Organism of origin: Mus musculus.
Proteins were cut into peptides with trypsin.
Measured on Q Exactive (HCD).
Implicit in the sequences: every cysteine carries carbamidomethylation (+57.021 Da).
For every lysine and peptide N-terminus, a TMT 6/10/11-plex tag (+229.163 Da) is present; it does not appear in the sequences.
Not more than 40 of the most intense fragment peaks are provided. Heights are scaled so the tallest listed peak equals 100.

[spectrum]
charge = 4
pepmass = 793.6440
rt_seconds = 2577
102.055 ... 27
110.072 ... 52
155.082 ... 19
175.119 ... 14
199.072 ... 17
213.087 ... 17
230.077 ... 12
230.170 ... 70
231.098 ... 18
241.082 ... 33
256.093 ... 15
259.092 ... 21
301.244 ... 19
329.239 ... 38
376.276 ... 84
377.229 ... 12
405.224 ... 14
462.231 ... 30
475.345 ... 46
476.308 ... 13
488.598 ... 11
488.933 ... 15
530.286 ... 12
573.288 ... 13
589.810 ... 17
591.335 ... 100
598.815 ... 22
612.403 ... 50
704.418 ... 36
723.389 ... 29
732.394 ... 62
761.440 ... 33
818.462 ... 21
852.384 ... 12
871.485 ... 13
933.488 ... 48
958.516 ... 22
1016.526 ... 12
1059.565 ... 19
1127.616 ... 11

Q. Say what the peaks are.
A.
b3	591.335
y1	376.276
tag ion	230.170
y12(2+)	732.394
immonium H	110.072
y3	612.403
b7	933.488
y2	475.345
b1	329.239
b4	704.418
b5	761.440
EE-H2O internal	241.082
y12-H2O(2+)	723.389
immonium E	102.055
y7	958.516
y9(2+)	598.815
b6	818.462
EE internal	259.092
PG internal	155.082
y8	1059.565
a1	301.244
TE internal	231.098
y9-H2O(2+)	589.810
DP internal	213.087
y12(3+) isotope	488.933
PGLH internal	405.224
y6	871.485
b2	476.308
b8-H2O	1016.526
y8(2+)	530.286
GGD internal	230.077
y12(3+)	488.598

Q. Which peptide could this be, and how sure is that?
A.
#1 VFDLGGDTEEEATDPGLHTSGSDHVK [confident]